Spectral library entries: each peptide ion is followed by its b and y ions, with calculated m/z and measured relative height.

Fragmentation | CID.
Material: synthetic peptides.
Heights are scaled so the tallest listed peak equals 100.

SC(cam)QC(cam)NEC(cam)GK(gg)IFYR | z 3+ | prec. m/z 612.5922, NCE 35
175.119;3 "y1",
243.129;3 "y3^2+",
248.070;29 "b2",
299.671;4 "y4^2+",
338.182;22 "y2",
376.129;9 "b3",
420.740;12 "y5^2+",
449.251;23 "y6^2+",
485.251;76 "y3",
529.266;38 "y7^2+",
536.159;15 "b4",
593.787;25 "y8^2+",
598.335;79 "y4",
619.721;3 "b9^2+",
650.202;6 "b5",
650.809;33 "y9^2+",
676.263;15 "b10^2+",
730.824;100 "y10^2+",
749.797;6 "b11^2+",
779.245;18 "b6",
794.853;79 "y11^2+",
831.329;4 "b12^2+",
840.473;6 "y5",
874.869;3 "y12^2+",
897.494;18 "y6",
939.275;5 "b7",
996.297;3 "b8",
1057.525;6 "y7",
1186.567;2 "y8",
1300.610;1 "y9"

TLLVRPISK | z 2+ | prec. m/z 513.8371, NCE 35
215.139;39 "b2",
234.145;9 "y2",
328.223;17 "b3",
350.229;2 "y6^2+",
397.268;2 "b7^2+",
406.771;73 "y7^2+",
427.292;3 "b4",
440.784;1 "b8^2+",
444.282;16 "y4",
463.313;17 "y8^2+",
583.393;21 "b5",
600.383;28 "y5",
699.451;54 "y6",
793.529;19 "b7",
812.535;100 "y7",
880.561;16 "b8"

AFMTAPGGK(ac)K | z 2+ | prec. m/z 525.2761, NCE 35
219.113;34 "b2",
317.218;6 "y2",
350.153;23 "b3",
350.703;3 "y7^2+",
374.240;9 "y3",
416.223;100 "y8^2+",
431.261;11 "y4",
451.201;30 "b4",
452.223;4 "b9^2+",
489.758;6 "y9^2+",
599.351;58 "y6",
619.291;1 "b6",
700.399;92 "y7",
733.334;4 "b8",
831.439;73 "y8",
903.439;9 "b9"

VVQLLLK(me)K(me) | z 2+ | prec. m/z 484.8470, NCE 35
161.128;23 "y1",
199.144;22 "b2",
303.239;14 "y2",
321.749;1 "y5^2+",
327.203;31 "b3",
385.779;79 "y6^2+",
404.786;3 "b7^2+",
416.323;26 "y3",
435.313;85 "y7^2+",
440.287;27 "b4",
529.407;41 "y4",
553.371;23 "b5",
642.491;65 "y5",
666.455;21 "b6",
770.550;100 "y6",
808.565;2 "b7",
869.618;7 "y7"

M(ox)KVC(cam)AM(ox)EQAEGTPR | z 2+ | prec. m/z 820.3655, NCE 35
272.172;20 "y2",
276.138;17 "b2",
373.219;9 "y3",
375.206;29 "b3",
379.693;3 "y7^2+",
430.241;49 "y4",
444.215;3 "y8^2+",
517.732;6 "y9^2+",
535.237;11 "b4",
541.227;3 "b9^2+",
553.251;17 "y10^2+",
559.283;40 "y5",
606.274;11 "b5",
630.321;26 "y6",
633.266;9 "y11^2+",
682.800;11 "y12^2+",
733.310;6 "b13^2+",
746.848;31 "y13^2+",
753.309;14 "b6",
758.379;57 "y7",
882.352;14 "b7",
887.422;26 "y8",
1010.410;11 "b8",
1034.457;26 "y9",
1081.448;17 "b9",
1105.494;34 "y10",
1210.490;23 "b10",
1265.525;100 "y11",
1267.512;9 "b11",
1364.593;74 "y12",
1368.559;17 "b12",
1465.612;3 "b13",
1492.688;6 "y13"

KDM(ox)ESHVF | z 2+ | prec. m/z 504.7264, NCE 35
166.086;9 "y1",
244.129;17 "b2",
245.126;2 "y4^2+",
260.607;1 "b4^2+",
265.155;13 "y2",
309.648;1 "y5^2+",
372.653;68 "b6^2+",
383.165;1 "y6^2+",
391.165;2 "b3",
402.214;6 "y3",
422.187;100 "b7^2+",
440.679;2 "y7^2+",
489.246;10 "y4",
520.207;4 "b4",
607.239;2 "b5",
618.288;3 "y5",
744.298;52 "b6",
765.324;36 "y6",
843.367;5 "b7",
880.351;23 "y7"

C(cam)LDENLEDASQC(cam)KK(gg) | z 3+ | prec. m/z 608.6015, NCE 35
261.156;11 "y1",
274.122;13 "b2",
275.144;3 "y3^2+",
339.174;4 "y4^2+",
382.690;13 "y5^2+",
389.149;14 "b3",
418.208;10 "y6^2+",
475.722;12 "y7^2+",
518.192;5 "b4",
540.243;10 "y8^2+",
549.281;35 "y3",
596.785;40 "y9^2+",
632.234;12 "b5",
653.806;15 "y10^2+",
677.340;18 "y4",
718.328;27 "y11^2+",
745.319;21 "b6",
764.372;33 "y5",
775.841;100 "y12^2+",
832.383;10 "y13^2+",
835.409;8 "y6",
874.361;6 "b7",
950.436;13 "y7",
989.388;14 "b8",
1060.425;5 "b9",
1079.479;3 "y8"

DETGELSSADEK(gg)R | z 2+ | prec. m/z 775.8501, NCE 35
245.077;2 "b2",
346.124;4 "b3",
403.146;2 "b4",
417.257;13 "y2",
453.717;1 "y7^2+",
510.259;3 "y8^2+",
532.189;13 "b5",
546.299;22 "y3",
574.781;3 "y9^2+",
603.291;10 "y10^2+",
645.273;26 "b6",
653.815;45 "y11^2+",
661.326;36 "y4",
718.337;24 "y12^2+",
732.363;40 "y5",
819.396;60 "y6",
890.374;6 "b9",
906.428;100 "y7",
1005.401;6 "b10",
1019.512;48 "y8",
1134.443;3 "b11",
1148.554;5 "y9",
1205.576;8 "y10",
1306.623;2 "y11",
1376.581;4 "b12"

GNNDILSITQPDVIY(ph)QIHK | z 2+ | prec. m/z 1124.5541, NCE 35
397.256;1 "y3",
401.142;2 "b4",
514.226;3 "b5",
525.314;2 "y4",
627.310;6 "b6",
660.821;1 "y10^2+",
714.342;3 "b7",
768.344;9 "y5",
811.403;4 "y13^2+",
827.426;5 "b8",
867.945;3 "y14^2+",
881.428;11 "y6",
924.487;8 "y15^2+",
928.473;4 "b9",
980.497;10 "y7",
1039.022;16 "y17^2+",
1051.501;6 "b18^2+",
1056.532;16 "b10",
1095.523;7 "y8",
1153.585;2 "b11",
1192.576;100 "y9",
1268.612;2 "b12",
1320.635;4 "y10",
1367.680;3 "b13",
1421.682;52 "y11",
1480.764;2 "b14",
1534.766;10 "y12",
1621.799;22 "y13",
1723.794;1 "b15",
1734.883;7 "y14",
1851.852;1 "b16"

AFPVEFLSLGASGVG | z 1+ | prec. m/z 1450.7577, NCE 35
647.336;2 "y8",
691.345;2 "b6",
760.420;3 "y9",
804.429;7 "b7",
891.461;5 "b8",
907.488;2 "y10",
1004.545;12 "b9",
1036.531;1 "y11",
1061.567;9 "b10",
1132.604;24 "b11",
1219.636;17 "b12",
1232.652;8 "y13",
1276.657;11 "b13",
1375.726;100 "b14"

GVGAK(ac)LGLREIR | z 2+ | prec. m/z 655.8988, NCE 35
214.119;1 "b3",
285.156;2 "b4",
288.203;57 "y2",
369.729;2 "b8^2+",
372.230;1 "y6^2+",
417.246;5 "y3",
428.772;2 "y7^2+",
447.780;2 "b9^2+",
455.261;4 "b5",
512.301;4 "b10^2+",
513.825;3 "y8^2+",
549.343;2 "y9^2+",
568.345;5 "b6",
568.843;5 "b11^2+",
573.347;1 "y4",
577.854;5 "y10^2+",
625.367;4 "b7",
627.388;5 "y11^2+",
738.451;2 "b8",
743.452;4 "y6",
856.536;2 "y7",
894.552;12 "b9",
1023.595;100 "b10",
1136.679;27 "b11",
1154.700;6 "y10"

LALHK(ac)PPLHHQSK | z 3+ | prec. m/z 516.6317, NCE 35
185.128;13 "b2",
218.139;2 "b4^2+",
234.145;3 "y2",
298.213;8 "b3",
303.192;3 "b5^2+",
318.664;8 "y5^2+",
351.719;8 "b6^2+",
362.203;5 "y3",
400.245;10 "b7^2+",
423.733;5 "y7^2+",
435.271;18 "b4",
456.787;8 "b8^2+",
472.259;35 "y8^2+",
499.262;44 "y4",
525.316;3 "b9^2+",
557.312;74 "y9^2+",
593.846;13 "b10^2+",
605.377;18 "b5",
625.841;100 "y10^2+",
636.321;27 "y5",
657.875;15 "b11^2+",
682.383;60 "y11^2+",
701.391;26 "b12^2+",
702.430;5 "b6",
717.902;16 "y12^2+",
749.405;3 "y6",
846.458;3 "y7",
912.567;6 "b8",
943.511;23 "y8"

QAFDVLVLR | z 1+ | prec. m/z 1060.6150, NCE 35
500.355;3 "y4",
561.267;1 "b5",
599.424;100 "y5",
674.351;3 "b6",
714.451;4 "y6",
773.419;4 "b7",
861.519;2 "y7",
886.503;4 "b8",
932.556;2 "y8"

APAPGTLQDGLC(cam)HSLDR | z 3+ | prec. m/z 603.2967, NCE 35
240.134;5 "b3",
394.208;1 "b5",
479.232;13 "y8^2+",
490.262;3 "y4",
536.746;2 "y9^2+",
627.321;2 "y5",
657.317;2 "y11^2+",
707.841;2 "y12^2+",
736.399;6 "b8",
784.878;100 "y14^2+",
787.352;2 "y6",
817.386;5 "b16^2+",
820.396;37 "y15^2+",
851.426;3 "b9",
868.923;3 "y16^2+",
957.457;2 "y8"